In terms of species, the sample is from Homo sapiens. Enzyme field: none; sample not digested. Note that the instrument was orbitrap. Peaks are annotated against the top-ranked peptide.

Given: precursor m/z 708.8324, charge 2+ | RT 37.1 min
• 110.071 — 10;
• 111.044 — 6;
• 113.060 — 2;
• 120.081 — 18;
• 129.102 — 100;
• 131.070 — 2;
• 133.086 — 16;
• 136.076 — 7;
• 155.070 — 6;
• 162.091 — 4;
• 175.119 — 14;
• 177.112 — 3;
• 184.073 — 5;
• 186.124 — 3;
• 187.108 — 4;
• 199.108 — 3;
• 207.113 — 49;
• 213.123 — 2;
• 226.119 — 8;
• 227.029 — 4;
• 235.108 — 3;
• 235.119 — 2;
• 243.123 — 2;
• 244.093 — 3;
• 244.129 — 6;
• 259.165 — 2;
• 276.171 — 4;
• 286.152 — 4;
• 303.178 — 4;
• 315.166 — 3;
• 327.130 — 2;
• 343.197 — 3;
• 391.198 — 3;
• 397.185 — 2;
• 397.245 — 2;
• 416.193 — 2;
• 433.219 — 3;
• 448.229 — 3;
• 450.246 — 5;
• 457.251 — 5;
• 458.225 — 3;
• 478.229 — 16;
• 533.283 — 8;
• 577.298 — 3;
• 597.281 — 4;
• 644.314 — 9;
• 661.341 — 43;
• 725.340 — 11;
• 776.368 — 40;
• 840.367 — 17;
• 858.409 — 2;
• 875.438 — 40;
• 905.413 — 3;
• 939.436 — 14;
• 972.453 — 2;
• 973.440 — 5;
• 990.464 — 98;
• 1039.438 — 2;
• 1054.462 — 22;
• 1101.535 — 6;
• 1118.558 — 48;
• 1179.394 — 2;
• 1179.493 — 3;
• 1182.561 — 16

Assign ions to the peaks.
y1 (175.119), y2 (303.178), y3 (450.246), y4 (597.281), y5 (725.340), y6 (840.367), y7 (939.436), y8 (1054.462), y9 (1182.561), b2 (235.108), b4 (478.229), b5 (577.298), y2-17 (286.152), y3-17 (433.219), y4-64 (533.283), y5-64 (661.341), y6-64 (776.368), y7-64 (875.438), y8-64 (990.464), y9-64 (1118.558), a2 (207.113), internal KDV (343.197), internal FKD (391.198), internal KDVD (458.225), imm(F) (120.081)

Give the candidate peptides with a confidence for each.
SFKDVDQM[Oxidation]FQR (99%)

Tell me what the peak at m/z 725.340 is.
m/z 725.340, ion y5, the last 5 residues (QMFQR), charge 1+.